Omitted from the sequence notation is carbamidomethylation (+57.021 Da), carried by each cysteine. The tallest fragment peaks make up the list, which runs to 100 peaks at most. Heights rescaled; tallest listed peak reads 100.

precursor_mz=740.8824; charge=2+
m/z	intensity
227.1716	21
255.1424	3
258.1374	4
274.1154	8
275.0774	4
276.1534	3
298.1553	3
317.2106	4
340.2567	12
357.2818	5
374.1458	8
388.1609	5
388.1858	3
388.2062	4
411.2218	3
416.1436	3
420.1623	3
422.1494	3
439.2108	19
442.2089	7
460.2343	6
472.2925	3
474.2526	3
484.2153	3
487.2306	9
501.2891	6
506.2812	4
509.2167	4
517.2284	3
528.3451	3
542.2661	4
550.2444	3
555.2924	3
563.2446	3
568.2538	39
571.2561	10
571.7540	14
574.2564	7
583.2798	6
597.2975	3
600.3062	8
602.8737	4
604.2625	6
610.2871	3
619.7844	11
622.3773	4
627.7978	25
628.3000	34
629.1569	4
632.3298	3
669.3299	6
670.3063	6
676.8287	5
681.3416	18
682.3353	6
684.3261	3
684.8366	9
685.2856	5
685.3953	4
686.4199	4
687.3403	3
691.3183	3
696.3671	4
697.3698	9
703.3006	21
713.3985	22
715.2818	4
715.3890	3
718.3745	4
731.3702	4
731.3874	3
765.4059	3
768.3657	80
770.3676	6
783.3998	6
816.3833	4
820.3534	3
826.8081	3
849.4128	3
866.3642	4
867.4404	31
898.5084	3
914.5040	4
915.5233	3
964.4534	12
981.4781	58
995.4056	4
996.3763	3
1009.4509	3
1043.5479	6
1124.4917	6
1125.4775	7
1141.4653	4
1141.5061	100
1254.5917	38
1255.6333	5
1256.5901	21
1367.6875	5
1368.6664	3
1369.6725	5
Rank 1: ILICNVSLEYEK 0.99
PTMs: only the fixed ones
Elemental formula: C66H109N15O21S
Monoisotopic mass: 1479.7643 Da
Error: -9.5 ppm
Cleavages seen: 10 of 11
Measured neutral mass: 1479.750 Da
Order taken from the database: E11-K12
Assigned peaks:
mz,ion
276.15,y2
439.21,y3
568.25,y4
681.34,y5
768.37,y6
867.44,y7
981.48,y8
1141.51,y9
571.26,y9(2+)
1254.59,y10
627.80,y10(2+)
1367.69,y11
227.17,b2
340.26,b3
713.40,b6
258.14,y2-H2O
550.24,y4-H2O
849.41,y7-H2O
964.45,y8-NH3
1124.49,y9-NH3
597.30,b5-NH3
696.37,b6-NH3
783.40,b7-NH3
685.40,a6
275.08,int CN
374.15,int CNV
388.16,int ICN
422.15,int EYE
487.23,int ICNV
628.30,y10(2+)+i

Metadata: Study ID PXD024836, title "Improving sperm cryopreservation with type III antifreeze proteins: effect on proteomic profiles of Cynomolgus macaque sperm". Experimental condition: organism: Macaca fascicularis; material: sperm. For digestion, trypsin was used. The instrument in this experiment was timsTOF Pro.